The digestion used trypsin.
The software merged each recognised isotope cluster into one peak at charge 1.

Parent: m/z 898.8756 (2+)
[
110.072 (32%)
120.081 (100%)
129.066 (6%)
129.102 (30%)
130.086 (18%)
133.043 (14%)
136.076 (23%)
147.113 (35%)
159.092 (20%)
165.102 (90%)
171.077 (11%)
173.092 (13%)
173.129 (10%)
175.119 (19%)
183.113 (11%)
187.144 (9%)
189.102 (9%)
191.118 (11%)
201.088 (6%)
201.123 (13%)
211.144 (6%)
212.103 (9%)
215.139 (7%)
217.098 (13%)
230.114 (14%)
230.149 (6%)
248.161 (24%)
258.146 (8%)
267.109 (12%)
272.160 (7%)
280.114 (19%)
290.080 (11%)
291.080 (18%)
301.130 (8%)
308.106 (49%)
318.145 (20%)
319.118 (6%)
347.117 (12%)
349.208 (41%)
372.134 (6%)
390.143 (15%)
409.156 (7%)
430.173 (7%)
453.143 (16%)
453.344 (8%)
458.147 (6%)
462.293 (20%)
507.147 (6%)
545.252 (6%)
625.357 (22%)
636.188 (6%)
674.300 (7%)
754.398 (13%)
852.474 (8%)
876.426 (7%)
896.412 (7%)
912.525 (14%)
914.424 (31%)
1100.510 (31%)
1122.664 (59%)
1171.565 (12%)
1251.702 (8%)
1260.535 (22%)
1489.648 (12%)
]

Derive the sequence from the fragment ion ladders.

From precursor m/z 898.8756 and charge 2+, the neutral mass comes to 1795.737 Da.

With water plus a proton (19.018) as the starting point, the y ladder from the C-terminus reads:
y1 147.113: +128.095 = K
y2 248.161: +101.048 = T
y3 349.208: +101.047 = T
y4 462.293: +113.085 = L/I
y5 625.357: +163.064 = Y
y6 754.398: +129.041 = E
y7 914.424: +160.026 = C(+57.02)
y8 1100.510: +186.086 = W
y9 1260.535: +160.025 = C(+57.02)
y11 1489.648: +229.113 = a gap that may be Q + T (this step gives no order)
From the last y ion to the whole peptide (MH+): 307.10 = a gap that may be C(+57.02) + F (this step gives no order)

b fragments, read from the N-terminus, starting with one proton (1.007):
b2 308.106: +307.099 = a gap that may be C(+57.02) + F (this step gives no order)
b3 409.156: +101.050 = T

The complement of y 1260.535 lies 128.06 from b 409.156: Q

These singly charged ions give only part of the sequence: [307.099]TQC[Carbamidomethyl]WC[Carbamidomethyl]EYLTTK. Mass does not tell L from I, so L stands for either.

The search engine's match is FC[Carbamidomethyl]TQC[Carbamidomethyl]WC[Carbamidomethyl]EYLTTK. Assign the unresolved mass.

307.099 = FC[Carbamidomethyl] (calculated 307.099)
Its calculated mass is 1795.737 Da, and the precursor gives 1795.737.

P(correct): 0.99
Fragment assignments: 120.081: F immonium, 129.102: y1-18, 130.086: y1-17, 133.043: C(cam) immonium, 136.076: Y immonium, 147.113: y1, 159.092: W immonium, 187.144: int(LT-28), 212.103: int(TQ-18), 215.139: int(LT), 230.114: int(TQ), 230.149: y2-18, 248.161: y2, 280.114: a2, 290.080: int(C[Carbamidomethyl]E), 308.106: b2, 347.117: int(C[Carbamidomethyl]W), 349.208: y3, 372.134: int(C[Carbamidomethyl]TQ-18), 390.143: int(C[Carbamidomethyl]TQ), 409.156: b3, 453.143: int(C[Carbamidomethyl]EY), 462.293: y4, 507.147: int(C[Carbamidomethyl]WC[Carbamidomethyl]), 625.357: y5, 636.188: int(C[Carbamidomethyl]WC[Carbamidomethyl]E), 754.398: y6, 896.412: y7-18, 914.424: y7, 1100.510: y8, 1260.535: y9, 1489.648: y11